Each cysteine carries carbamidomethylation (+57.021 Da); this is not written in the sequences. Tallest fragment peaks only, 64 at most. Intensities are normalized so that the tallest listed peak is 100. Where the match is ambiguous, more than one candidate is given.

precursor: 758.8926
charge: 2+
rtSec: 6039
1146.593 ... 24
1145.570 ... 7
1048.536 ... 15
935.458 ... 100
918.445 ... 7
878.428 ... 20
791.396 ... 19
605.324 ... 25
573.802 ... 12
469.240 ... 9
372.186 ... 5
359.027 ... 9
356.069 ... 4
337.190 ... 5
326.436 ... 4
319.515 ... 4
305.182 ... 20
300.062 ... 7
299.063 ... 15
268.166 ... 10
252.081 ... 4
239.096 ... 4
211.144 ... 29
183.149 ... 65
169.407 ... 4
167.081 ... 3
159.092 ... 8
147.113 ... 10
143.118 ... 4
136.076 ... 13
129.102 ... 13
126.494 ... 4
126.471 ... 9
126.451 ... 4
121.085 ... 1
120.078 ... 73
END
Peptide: [Gln->pyro-Glu]-QLFPLGSWSNVSAK
Assignment confidence: 99%
Chemical formula: C71H105N17O20
Precursor mass error: -1.0 ppm
Explained intensity: 76%
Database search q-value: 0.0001
Protein match: Uncharacterized protein (SMACR_04870, A0A8S8ZZJ3)
Location: 848-861
Neutral mass: 1515.771 Da
Stretches of unproven order: Q1-F3, S9-V11, S12-A13
Assigned peaks:
120.08  immonium F
129.10  y_1-H2O
147.11  y_1
159.09  immonium W
183.15  internal-PL-CO
211.14  internal-PL
268.17  internal-PLG
305.18  y_3
372.19  b_3
469.24  b_4
605.32  y_6
791.40  y_7
878.43  y_8
918.45  y_9-NH3
935.46  y_9
1048.54  y_10
1145.57  y_11

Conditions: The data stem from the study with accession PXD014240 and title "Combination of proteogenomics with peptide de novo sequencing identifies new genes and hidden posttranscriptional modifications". The biological source of the sample is Sordaria macrospora. Experimental condition: strain: R19027 (wild type); genotype: wild type; genome: PRJNA391581; material: mycelium; time: 7 days; medium: BMM liquid medium; method: trypsin digestion, pH 8. Digestion of the proteins employed trypsin.